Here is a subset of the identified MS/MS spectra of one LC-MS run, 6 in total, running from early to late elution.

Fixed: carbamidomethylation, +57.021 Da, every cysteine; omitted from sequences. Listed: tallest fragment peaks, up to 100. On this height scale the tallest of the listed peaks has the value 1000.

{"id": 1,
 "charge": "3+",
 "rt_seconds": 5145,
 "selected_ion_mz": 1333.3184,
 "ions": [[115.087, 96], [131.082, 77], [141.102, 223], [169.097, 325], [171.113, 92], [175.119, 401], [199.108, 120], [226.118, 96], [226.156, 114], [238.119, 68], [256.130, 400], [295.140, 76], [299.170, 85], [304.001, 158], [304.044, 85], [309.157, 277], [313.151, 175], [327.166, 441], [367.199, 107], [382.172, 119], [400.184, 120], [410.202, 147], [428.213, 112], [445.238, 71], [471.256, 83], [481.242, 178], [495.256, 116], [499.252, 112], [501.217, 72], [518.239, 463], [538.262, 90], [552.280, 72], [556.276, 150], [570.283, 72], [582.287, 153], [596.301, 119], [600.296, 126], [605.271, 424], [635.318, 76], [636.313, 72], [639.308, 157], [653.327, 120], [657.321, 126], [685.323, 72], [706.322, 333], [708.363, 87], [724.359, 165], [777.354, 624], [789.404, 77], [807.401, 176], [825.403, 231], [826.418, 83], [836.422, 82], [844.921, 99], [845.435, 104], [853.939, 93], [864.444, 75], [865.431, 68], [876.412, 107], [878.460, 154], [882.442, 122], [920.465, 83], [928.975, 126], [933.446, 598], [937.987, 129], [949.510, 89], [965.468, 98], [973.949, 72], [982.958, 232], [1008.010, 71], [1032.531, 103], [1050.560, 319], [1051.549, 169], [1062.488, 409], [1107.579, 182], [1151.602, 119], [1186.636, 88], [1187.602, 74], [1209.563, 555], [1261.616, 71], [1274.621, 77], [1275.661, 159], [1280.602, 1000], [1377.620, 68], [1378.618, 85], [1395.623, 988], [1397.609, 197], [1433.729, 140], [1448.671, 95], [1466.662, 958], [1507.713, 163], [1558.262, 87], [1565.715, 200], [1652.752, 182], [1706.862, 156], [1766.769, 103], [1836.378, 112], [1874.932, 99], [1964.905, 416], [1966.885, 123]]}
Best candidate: SAPAPTQTQTPKPQPTQTATPTNSVAN[Deamidated]AFEGVATSPMDR picked at isotope +1 [strong]
Calculated monoisotopic mass: 3995.9171 Da; Observed mass: 3996.933 Da (M+1 peak)
Fragment matches: 131.082 a2, 141.102 internal AP-CO, 169.097 internal AP, 171.113 internal VA, 175.119 y1, 199.108 internal PT, 226.118 internal PQ, 226.156 internal PK, 238.119 b3-H2O, 256.130 b3, 295.140 internal PTN-H2O, 299.170 a4, 309.157 b4-H2O, 313.151 internal PTN, 327.166 b4, 367.199 internal PAPT, 400.184 internal PTNS, 428.213 internal PTQT, 495.256 internal PAPTQ, 499.252 internal PTQTA, 501.217 y4-NH3, 518.239 y4, 552.280 internal PQPTQ, 556.276 internal PTQTQ, 596.301 b12-NH3^2, 600.296 internal PTQTAT, 605.271 y5, 635.318 b7-H2O, 653.327 b7, 657.321 internal PTQTQT, 706.322 y6, 708.363 b14-H2O^2, 777.354 y7, 876.412 y8, 882.442 b9, 933.446 y9, 965.468 b10-H2O, 973.949 y19-H2O^2, 982.958 y19^2, 1008.010 b20-H2O^2, 1062.488 y10, 1209.563 y11, 1280.602 y12, 1377.620 y13-H2O, 1378.618 y13-NH3, 1395.623 y13, 1433.729 b14, 1448.671 y14-H2O, 1466.662 y14, 1507.713 y29^2, 1558.262 y30^2, 1565.715 y15, 1652.752 y16, 1766.769 y17, 1964.905 y19

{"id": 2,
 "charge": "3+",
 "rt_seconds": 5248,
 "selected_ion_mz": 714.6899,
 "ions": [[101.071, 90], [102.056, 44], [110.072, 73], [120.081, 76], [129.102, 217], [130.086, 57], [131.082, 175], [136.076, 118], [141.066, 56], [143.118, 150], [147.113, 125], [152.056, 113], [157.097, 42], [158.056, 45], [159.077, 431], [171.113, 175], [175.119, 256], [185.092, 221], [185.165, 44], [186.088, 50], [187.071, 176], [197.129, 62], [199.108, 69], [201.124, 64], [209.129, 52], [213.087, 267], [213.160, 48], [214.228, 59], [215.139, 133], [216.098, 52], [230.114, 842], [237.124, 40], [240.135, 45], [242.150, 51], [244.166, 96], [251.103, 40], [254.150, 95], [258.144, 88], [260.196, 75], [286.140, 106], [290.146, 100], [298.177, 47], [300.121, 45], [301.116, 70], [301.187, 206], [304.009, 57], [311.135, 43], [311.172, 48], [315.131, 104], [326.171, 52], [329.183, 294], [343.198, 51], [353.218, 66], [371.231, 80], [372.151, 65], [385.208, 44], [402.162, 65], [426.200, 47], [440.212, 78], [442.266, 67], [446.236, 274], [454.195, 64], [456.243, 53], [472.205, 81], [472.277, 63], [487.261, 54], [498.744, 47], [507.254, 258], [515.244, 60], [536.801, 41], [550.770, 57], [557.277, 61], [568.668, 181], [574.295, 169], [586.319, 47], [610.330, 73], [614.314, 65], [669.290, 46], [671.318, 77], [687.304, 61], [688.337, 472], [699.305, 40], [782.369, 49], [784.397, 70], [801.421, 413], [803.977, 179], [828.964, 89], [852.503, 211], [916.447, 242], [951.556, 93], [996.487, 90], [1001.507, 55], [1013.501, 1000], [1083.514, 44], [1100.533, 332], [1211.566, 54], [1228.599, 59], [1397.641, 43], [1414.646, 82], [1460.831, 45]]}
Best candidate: SAAVLN[Deamidated]GIGEQSPDINQGVDR picked at isotope +1 [strong]
Calculated monoisotopic mass: 2140.0396 Da; Species: Helicobacter cinaedi; Observed mass: 2141.048 Da (M+1 peak)
Fragment matches: 101.071 immonium Q, 102.056 immonium E, 129.102 internal GV-CO, 131.082 a2, 141.066 b2-H2O, 143.118 internal AV-CO, 157.097 internal GV, 159.077 b2, 171.113 internal AV, 175.119 y1, 185.092 internal SP, 185.165 internal VL-CO, 186.088 internal QG, 187.071 internal GE, 213.087 internal PD, 213.160 internal VL, 216.098 internal QS, 230.114 b3, 242.150 internal AAV, 286.140 internal LN[Deamidated]G, 290.146 y2, 300.121 internal SPD, 301.187 a4, 311.172 b4-H2O, 315.131 internal GEQ, 326.171 internal PDI, 329.183 b4, 385.208 internal VLN[Deamidated]G, 402.162 internal GEQS, 440.212 internal PDIN, 442.266 b5, 446.236 y4, 498.744 y9-NH3^2, 507.254 y9^2, 550.770 y10^2, 574.295 y5, 586.319 a7, 614.314 b7, 688.337 y6, 784.397 y7-NH3, 801.421 y7, 916.447 y8, 1013.501 y9, 1083.514 y10-NH3, 1100.533 y10, 1211.566 y11-NH3, 1228.599 y11, 1397.641 y13-NH3, 1414.646 y13

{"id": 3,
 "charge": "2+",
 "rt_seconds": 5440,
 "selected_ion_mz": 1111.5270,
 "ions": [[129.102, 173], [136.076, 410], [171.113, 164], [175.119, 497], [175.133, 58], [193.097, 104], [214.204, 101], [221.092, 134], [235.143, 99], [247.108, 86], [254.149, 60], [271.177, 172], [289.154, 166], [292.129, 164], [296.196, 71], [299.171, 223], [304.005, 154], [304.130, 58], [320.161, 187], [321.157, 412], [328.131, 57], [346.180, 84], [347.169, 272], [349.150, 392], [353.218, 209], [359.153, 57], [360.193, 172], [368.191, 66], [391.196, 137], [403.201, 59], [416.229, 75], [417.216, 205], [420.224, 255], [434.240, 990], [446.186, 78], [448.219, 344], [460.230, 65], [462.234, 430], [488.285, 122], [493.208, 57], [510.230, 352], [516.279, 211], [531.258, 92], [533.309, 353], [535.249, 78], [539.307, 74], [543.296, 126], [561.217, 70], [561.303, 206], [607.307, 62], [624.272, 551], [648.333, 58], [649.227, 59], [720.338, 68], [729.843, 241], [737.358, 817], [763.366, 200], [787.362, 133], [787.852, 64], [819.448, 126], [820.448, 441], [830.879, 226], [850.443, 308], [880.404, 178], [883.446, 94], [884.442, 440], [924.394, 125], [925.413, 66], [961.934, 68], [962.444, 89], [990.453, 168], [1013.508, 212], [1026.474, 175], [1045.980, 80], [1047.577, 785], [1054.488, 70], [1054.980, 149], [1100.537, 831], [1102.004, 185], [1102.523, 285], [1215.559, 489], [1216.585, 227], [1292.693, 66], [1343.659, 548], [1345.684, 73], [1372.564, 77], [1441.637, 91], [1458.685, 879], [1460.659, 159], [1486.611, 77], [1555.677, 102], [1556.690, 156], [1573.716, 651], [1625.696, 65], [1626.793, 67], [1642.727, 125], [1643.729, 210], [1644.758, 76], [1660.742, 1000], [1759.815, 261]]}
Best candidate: LGAGYVSN[Deamidated]DKDSYILNYGDR picked at isotope +1 [strong]
Calculated monoisotopic mass: 2220.0335 Da; Species: Helicobacter cinaedi; Observed mass: 2221.039 Da (M+1 peak)
Fragment matches: 136.076 immonium Y, 171.113 b2, 175.119 y1, 193.097 internal GY-CO, 221.092 internal GY, 271.177 a4, 292.129 internal AGY, 299.171 b4, 320.161 internal GYV, 347.169 y3, 349.150 internal GAGY, 359.153 internal N[Deamidated]DK, 391.196 internal LNY, 434.240 a5, 446.186 internal SN[Deamidated]DK, 448.219 internal LNYG, 462.234 b5, 493.208 y4-NH3, 510.230 y4, 533.309 a6, 543.296 b6-H2O, 561.303 b6, 624.272 y5, 648.333 b7, 720.338 y6-NH3, 729.843 y12^2, 737.358 y6, 763.366 b8, 787.362 y13^2, 830.879 y14^2, 850.443 y7, 880.404 y15^2, 961.934 y16^2, 962.444 y16^2 13C, 990.453 y17^2, 1013.508 y8, 1045.980 y19-NH3^2, 1054.488 y19^2, 1100.537 y9, 1102.004 parent-H2O^2, 1102.523 parent-NH3^2, 1215.559 y10, 1343.659 y11, 1458.685 y12, 1556.690 y13-NH3, 1573.716 y13, 1642.727 y14-H2O, 1643.729 y14-NH3, 1660.742 y14, 1759.815 y15

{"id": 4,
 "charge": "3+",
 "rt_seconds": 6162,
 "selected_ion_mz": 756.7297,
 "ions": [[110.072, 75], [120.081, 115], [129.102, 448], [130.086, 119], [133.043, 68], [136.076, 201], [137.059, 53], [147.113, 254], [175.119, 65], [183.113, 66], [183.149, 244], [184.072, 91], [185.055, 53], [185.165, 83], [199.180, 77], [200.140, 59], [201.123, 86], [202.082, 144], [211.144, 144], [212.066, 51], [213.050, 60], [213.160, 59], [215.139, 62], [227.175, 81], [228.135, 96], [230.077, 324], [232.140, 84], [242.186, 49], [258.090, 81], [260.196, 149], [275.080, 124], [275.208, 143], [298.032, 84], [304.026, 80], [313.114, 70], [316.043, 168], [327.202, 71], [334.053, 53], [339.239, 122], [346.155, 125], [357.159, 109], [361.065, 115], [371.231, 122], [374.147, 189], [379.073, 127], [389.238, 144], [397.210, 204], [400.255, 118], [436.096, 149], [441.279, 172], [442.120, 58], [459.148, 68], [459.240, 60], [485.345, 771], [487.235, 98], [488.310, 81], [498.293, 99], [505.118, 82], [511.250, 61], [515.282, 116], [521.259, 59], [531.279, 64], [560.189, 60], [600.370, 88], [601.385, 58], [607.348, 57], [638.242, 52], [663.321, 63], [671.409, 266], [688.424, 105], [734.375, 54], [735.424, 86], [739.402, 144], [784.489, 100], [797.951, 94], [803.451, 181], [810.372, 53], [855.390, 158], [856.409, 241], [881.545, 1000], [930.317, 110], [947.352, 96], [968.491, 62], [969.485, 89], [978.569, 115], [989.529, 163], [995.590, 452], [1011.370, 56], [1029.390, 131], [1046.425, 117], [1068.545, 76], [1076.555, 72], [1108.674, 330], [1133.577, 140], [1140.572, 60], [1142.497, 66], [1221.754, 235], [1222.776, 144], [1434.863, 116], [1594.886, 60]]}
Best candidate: NDNDTLCGGVILNPIADPIKK picked at isotope +1 [very strong]
Calculated monoisotopic mass: 2266.1627 Da; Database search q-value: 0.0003; Species: Helicobacter cinaedi; Observed mass: 2267.167 Da (M+1 peak)
Fragment matches: 129.102 y1-H2O, 130.086 y1-NH3, 133.043 immonium C(cam), 147.113 y1, 183.149 internal PI-CO, 185.165 internal VI-CO, 199.180 internal IL-CO, 200.140 internal LN-CO, 202.082 a2, 211.144 internal PI, 212.066 b2-H2O, 213.050 b2-NH3, 213.160 internal VI, 215.139 internal TL, 227.175 internal IL, 228.135 internal LN, 230.077 b2, 242.186 internal IK, 275.080 internal CGG, 275.208 y2, 327.202 y6-H2O^2, 339.239 internal PIK, 374.147 internal CGGV, 397.210 internal PIAD, 441.279 y8^2, 442.120 b4-NH3, 459.148 b4, 485.345 y4, 498.293 y9^2, 560.189 b5, 600.370 y5, 607.348 internal PIADPI, 671.409 y6, 784.489 y7, 797.951 y15^2, 881.545 y8, 930.317 b9-NH3, 947.352 b9, 978.569 y9-NH3, 995.590 y9, 1029.390 b10-NH3, 1046.425 b10, 1068.545 y20-NH3^2, 1108.674 y10, 1221.754 y11, 1434.863 y14, 1594.886 y15

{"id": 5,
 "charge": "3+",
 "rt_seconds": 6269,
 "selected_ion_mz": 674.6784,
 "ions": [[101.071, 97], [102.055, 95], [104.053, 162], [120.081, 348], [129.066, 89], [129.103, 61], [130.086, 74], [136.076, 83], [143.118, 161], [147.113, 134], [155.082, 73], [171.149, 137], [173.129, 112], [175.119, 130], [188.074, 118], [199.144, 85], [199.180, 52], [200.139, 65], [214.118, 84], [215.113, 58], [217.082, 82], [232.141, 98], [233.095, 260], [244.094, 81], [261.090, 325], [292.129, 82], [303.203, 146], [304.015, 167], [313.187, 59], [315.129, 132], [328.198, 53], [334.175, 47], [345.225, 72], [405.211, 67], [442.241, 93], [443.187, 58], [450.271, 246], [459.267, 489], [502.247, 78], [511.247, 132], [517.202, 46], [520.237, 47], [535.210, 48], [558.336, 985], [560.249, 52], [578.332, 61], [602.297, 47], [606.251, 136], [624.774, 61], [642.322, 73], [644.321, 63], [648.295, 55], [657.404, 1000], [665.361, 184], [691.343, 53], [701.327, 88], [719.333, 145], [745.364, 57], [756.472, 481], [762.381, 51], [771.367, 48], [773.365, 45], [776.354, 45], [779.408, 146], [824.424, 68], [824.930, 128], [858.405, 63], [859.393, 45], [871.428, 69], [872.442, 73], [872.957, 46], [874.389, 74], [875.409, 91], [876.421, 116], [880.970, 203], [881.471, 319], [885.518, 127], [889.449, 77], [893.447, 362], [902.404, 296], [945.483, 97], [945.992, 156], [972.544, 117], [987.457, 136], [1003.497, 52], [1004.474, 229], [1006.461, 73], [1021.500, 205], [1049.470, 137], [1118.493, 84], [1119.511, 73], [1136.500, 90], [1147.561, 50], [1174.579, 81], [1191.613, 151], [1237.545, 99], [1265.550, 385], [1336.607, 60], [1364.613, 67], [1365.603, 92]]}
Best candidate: MEINREEFSEVVVNIGR picked at isotope +1 [very strong]
Calculated monoisotopic mass: 2020.0048 Da; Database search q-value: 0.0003; Species: Helicobacter cinaedi; Observed mass: 2021.013 Da (M+1 peak)
Fragment matches: 102.055 immonium E, 104.053 immonium M, 120.081 immonium F, 171.149 internal VV-CO, 175.119 y1, 199.144 internal VV, 214.118 internal VN, 215.113 y2-NH3, 217.082 internal SE, 232.141 y2, 233.095 a2, 261.090 b2, 313.187 internal VVN, 328.198 y3-NH3, 345.225 y3, 442.241 y4-NH3, 443.187 b7-NH3^2, 459.267 y4, 558.336 y5, 560.249 b9-NH3^2, 644.321 b5, 657.404 y6, 745.364 a6, 756.472 y7, 773.365 b6, 824.424 y14^2, 824.930 y14^2 13C, 880.970 y15^2, 881.471 y15^2 13C, 885.518 y8, 902.404 b7, 945.483 y16^2, 945.992 y16^2 13C, 972.544 y9, 1049.470 b8, 1118.493 b9-H2O, 1136.500 b9, 1237.545 a10, 1265.550 b10, 1364.613 b11

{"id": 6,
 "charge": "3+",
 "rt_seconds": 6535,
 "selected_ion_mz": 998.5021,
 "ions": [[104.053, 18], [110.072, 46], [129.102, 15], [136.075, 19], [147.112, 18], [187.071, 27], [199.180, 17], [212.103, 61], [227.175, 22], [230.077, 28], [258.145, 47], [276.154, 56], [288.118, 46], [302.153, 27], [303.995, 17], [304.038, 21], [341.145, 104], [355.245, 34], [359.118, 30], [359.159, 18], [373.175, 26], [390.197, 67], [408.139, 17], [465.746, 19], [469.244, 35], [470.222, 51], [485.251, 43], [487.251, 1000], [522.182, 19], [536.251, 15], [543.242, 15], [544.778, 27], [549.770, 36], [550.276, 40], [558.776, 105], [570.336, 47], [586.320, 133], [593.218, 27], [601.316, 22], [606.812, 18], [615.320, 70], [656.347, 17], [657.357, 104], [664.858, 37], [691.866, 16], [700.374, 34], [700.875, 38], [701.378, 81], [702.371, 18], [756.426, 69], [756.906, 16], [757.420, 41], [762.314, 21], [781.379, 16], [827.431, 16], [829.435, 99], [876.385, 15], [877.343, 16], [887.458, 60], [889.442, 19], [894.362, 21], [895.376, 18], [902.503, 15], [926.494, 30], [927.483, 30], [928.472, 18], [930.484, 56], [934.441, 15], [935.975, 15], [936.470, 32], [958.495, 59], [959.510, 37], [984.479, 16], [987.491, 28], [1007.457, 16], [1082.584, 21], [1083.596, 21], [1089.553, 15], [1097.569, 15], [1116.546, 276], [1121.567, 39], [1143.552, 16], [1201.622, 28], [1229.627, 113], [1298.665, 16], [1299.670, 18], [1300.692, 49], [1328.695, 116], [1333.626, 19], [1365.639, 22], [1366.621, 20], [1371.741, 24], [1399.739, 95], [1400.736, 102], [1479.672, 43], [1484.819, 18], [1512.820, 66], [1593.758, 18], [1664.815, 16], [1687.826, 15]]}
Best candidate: RVVSGAMQTGEIVAINDEYAMVAVPNEK picked at isotope +2 [very strong]
Calculated monoisotopic mass: 2990.4841 Da; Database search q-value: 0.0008; Species: Helicobacter cinaedi; Observed mass: 2992.484 Da (M+2 peak)
Fragment matches: 104.053 immonium M, 129.102 y1-H2O, 136.075 immonium Y, 147.112 y1, 187.071 internal GE, 212.103 internal PN, 230.077 internal ND, 258.145 y2-H2O, 276.154 y2, 288.118 internal TGE, 302.153 internal AMV, 341.145 internal PNE, 355.245 b3, 359.118 internal NDE, 373.175 y3-NH3, 390.197 y3, 408.139 internal DEY, 465.746 b9^2, 469.244 y4-H2O, 470.222 y4-NH3, 485.251 b10-H2O^2, 487.251 y4, 522.182 internal NDEY, 549.770 b11-H2O^2, 550.276 b11-H2O^2 13C, 558.776 b11^2, 570.336 b6, 586.320 y5, 606.812 b12-NH3^2, 615.320 b12^2, 656.347 b13-NH3^2, 657.357 y6, 664.858 b13^2, 691.866 b14-NH3^2, 700.374 b14^2, 700.875 b14^2 13C, 701.378 b7, 756.426 y7, 756.906 b15^2, 829.435 b8, 887.458 y8, 930.484 b9, 935.975 b18^2, 936.470 b18^2 13C, 958.495 y9, 959.510 a10, 987.491 b10, 1116.546 b11, 1121.567 y10, 1229.627 b12, 1328.695 b13, 1365.639 y12, 1371.741 a14, 1399.739 b14, 1400.736 b14 13C, 1479.672 y13, 1484.819 a15, 1512.820 b15

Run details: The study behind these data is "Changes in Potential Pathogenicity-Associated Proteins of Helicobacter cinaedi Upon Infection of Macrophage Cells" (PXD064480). The sample under study is from Helicobacter cinaedi CCUG 18818 = ATCC BAA-847. Recorded for this sample: strain: ATCC BAA-847. Protease: trypsin. Spectrometer: Q Exactive HF.